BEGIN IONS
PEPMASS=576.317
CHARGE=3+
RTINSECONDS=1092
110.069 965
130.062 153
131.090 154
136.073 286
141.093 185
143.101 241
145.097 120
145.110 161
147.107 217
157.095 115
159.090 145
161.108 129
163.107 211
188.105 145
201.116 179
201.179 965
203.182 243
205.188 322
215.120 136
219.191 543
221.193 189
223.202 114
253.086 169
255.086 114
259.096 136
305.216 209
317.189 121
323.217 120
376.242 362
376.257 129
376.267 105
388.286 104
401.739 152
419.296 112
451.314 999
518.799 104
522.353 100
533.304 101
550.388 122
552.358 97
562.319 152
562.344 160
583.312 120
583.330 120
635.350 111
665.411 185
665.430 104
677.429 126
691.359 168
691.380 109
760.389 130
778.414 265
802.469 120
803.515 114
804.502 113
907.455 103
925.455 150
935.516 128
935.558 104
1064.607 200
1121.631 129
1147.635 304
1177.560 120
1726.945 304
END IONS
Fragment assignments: immonium H at 110.069, immonium W at 159.090, b1 at 376.257, y4^2 at 401.739, y1 at 451.314, y6^2 at 518.799, y2 at 550.388, b2 at 562.319, y7^2 at 583.312, y3 at 665.411, b3 at 691.380, b4-H2O at 760.389, b4 at 778.414, y4 at 802.469, b5-H2O at 907.455, b5 at 925.455, b7 at 1177.560, parent at 1726.945
Assignment: [+304.2054]-AWESFHDVK[+304.2054] (prob. 99%)
Modifications: an iTRAQ 8-plex tag on the N-terminus and an iTRAQ 8-plex tag on K9 | Chemical formula: C66[13C]14H119N19[15N]2O21 | Matched intensity: 34% | Cleavages seen: 8 of 8 | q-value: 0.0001 | Precursor neutral mass: 1725.929 Da

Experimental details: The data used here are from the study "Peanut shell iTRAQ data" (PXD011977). Organism of origin: Arachis hypogaea. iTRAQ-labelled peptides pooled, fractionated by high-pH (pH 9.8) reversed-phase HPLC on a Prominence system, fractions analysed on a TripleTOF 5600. Sample conditions: run type: fraction series; material: shell; extract: high-pH reversed-phase peptide fraction; itraq channels: mixed treatment conditions. The protease here was trypsin. Measurements were performed with TripleTOF 5600 as the instrument.